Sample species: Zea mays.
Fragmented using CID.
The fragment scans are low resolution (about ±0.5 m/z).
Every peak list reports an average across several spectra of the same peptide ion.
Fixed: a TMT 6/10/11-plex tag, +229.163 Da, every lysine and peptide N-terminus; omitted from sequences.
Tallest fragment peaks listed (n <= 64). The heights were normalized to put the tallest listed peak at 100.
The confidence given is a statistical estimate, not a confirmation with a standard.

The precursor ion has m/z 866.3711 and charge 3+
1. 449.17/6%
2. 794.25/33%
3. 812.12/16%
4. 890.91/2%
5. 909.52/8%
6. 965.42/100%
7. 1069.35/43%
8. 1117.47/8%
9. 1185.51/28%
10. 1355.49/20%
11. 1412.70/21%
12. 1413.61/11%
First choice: DGGGGYGGGGGYGGGGGYGGGGGGYGGGNR (confidence 60%)
Interpreted peaks:
m/z 794.25: y9
m/z 965.42: y12
m/z 1069.35: b25 2+
m/z 1117.47: b27-H2O 2+
m/z 1185.51: y14
m/z 1355.49: b15
m/z 1412.70: b16